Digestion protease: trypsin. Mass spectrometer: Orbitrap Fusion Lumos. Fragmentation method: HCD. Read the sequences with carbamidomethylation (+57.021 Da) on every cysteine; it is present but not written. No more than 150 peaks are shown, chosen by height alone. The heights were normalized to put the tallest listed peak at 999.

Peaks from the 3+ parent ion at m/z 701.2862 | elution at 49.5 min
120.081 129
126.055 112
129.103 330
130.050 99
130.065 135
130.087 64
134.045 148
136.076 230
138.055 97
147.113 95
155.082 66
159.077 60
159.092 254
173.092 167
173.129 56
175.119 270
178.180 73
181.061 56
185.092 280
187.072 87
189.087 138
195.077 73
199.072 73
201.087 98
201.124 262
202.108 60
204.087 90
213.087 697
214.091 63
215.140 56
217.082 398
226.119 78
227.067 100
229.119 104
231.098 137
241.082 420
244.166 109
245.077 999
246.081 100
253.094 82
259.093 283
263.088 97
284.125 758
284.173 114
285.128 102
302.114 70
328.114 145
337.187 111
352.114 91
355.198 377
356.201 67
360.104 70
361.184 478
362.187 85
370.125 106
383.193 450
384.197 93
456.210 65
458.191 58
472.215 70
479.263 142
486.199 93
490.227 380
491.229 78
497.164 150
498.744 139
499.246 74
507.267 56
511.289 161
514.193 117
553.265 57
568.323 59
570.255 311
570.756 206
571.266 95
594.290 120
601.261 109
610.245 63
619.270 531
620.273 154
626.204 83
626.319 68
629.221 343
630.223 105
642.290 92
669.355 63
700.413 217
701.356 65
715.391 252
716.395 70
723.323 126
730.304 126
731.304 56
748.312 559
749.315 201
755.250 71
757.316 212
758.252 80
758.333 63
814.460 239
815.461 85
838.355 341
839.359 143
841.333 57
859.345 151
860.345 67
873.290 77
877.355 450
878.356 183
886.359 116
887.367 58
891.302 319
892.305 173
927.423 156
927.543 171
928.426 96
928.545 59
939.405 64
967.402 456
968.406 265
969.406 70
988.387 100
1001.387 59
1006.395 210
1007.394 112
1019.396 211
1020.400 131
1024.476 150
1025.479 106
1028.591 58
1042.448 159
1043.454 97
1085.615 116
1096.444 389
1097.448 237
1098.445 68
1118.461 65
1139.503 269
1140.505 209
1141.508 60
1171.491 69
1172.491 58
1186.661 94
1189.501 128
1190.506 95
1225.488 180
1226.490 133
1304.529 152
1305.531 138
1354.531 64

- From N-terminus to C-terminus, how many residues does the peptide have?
  Length: 17 residues.

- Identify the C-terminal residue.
  Arginine [R].

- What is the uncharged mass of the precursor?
  Take the m/z, subtract 1.00728, multiply what remains by 3, and you get 2100.837 Da.

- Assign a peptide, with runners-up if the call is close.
  DLIHDQ[Deamidated]DEEEEEEEGQ[Deamidated]R
ID confidence: 0.99

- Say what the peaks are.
    175.119 y1
  201.124 a2
  229.119 b2
  360.104 internal-DQ[Deamidated]D
  361.184 y3
  362.187 y3 isotope
  472.215 y4-H2O
  479.263 b4
  490.227 y4
  491.229 y4 isotope
  497.164 internal-HDQ[Deamidated]D
  594.290 b5
  601.261 y5-H2O
  619.270 y5
  620.273 y5 isotope
  730.304 y6-H2O
  731.304 y6-H2O isotope
  748.312 y6
  749.315 y6 isotope
  838.355 b7
  839.359 b7 isotope
  859.345 y7-H2O
  860.345 y7-H2O isotope
  877.355 y7
  878.356 y7 isotope
  939.405 a8
  967.402 b8
  968.406 b8 isotope
  969.406 b8 2nd isotope
  988.387 y8-H2O
  1006.395 y8
  1007.394 y8 isotope
  1096.444 b9
  1097.448 b9 isotope
  1098.445 b9 2nd isotope
  1225.488 b10
  1226.490 b10 isotope
  1354.531 b11